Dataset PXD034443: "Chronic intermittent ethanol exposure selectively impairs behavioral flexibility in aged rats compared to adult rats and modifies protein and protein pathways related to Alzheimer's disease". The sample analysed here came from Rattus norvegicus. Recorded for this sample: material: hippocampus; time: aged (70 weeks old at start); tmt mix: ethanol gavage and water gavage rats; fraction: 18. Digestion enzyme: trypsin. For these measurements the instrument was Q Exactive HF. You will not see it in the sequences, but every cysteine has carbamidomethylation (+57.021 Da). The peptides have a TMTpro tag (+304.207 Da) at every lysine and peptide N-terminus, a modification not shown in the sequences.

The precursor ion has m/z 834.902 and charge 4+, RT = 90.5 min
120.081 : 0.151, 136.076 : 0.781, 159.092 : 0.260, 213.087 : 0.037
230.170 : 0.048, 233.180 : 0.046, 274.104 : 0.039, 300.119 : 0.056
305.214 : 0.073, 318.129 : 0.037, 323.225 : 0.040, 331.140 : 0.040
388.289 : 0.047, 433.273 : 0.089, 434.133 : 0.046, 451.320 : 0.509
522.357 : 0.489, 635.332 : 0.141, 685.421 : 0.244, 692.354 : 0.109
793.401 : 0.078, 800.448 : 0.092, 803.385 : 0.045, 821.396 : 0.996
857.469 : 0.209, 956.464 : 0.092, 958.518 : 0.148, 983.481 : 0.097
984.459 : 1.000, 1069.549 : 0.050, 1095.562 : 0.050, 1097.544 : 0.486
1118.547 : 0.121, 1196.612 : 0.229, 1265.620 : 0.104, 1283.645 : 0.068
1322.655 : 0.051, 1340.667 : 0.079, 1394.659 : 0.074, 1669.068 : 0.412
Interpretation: QSDGEYLVSGWSETVEFCTGDYAK, 0.99
PTMs: only the fixed ones
Intensity explained: 90%
Source protein: Phytanoyl-CoA hydroxylase-interacting protein (Phyhip, Q568Z9)
Position in protein: 94-117
Precursor neutral mass: 3335.579 Da
Order taken from the database: S2-D3, W11-V15
Ions assigned: 120.081 -> immonium F, 136.076 -> immonium Y, 159.092 -> immonium W, 274.104 -> internal-TGD, 300.119 -> internal-SET-H2O, 305.214 -> tag ion, 318.129 -> internal-SET, 331.140 -> internal-SGW, 433.273 -> b1+, 434.133 -> internal-CTGD, 451.320 -> y1+, 522.357 -> y2+, 635.332 -> b3+, 685.421 -> y3+, 692.354 -> b4+, 793.401 -> a5+, 800.448 -> y4+, 803.385 -> b5-H2O+, 821.396 -> b5+, 857.469 -> y5+, 956.464 -> a6+, 958.518 -> y6+, 984.459 -> b6+, 1069.549 -> a7+, 1097.544 -> b7+, 1118.547 -> y7+, 1196.612 -> b8+, 1265.620 -> y8+, 1283.645 -> b9+, 1322.655 -> b10-H2O+, 1340.667 -> b10+, 1394.659 -> y9+